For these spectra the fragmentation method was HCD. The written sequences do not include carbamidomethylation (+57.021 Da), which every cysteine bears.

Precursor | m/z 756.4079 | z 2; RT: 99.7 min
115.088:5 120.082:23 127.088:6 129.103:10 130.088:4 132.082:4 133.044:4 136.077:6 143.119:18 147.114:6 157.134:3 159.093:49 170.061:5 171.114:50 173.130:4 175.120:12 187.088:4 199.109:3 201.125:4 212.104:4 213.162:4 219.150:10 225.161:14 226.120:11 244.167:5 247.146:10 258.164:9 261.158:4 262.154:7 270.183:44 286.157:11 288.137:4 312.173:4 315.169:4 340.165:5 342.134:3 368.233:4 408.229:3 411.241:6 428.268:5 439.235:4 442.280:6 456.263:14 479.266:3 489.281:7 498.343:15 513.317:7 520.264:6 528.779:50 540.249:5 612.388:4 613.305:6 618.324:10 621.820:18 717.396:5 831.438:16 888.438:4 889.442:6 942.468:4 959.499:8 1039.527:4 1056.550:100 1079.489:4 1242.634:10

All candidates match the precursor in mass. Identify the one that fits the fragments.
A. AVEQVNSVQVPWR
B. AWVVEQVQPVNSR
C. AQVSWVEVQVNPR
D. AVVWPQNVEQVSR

Option D, AVVWPQNVEQVSR. b and y ions matched in the spectrum: 2 for A, 5 for B, 1 for C and 14 for D.

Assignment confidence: very strong, 99%
Fragment ions:
ion	m/z
y(1)+	175.120
y(2)+	262.154
y(4)+	489.281
y(5)+	618.324
y(6)+	717.396
y(7)+	831.438
y(8)+	959.499
y(9)+	1056.550
y(9)++	528.779
y(10)+	1242.634
y(10)++	621.820
b(2)+	171.114
b(3)+	270.183
b(4)+	456.263
y(8)-NH3+	942.468
y(9)-NH3+	1039.527
y(9)-NH3++	520.264
y(10)-NH3++	613.305
a(2)+	143.119
a(4)+	428.268
int PQ	226.120
int VW-CO	258.164
int VW	286.157
int QVS	315.169
int PQN	340.165
int PQNV	439.235
immonium W	159.093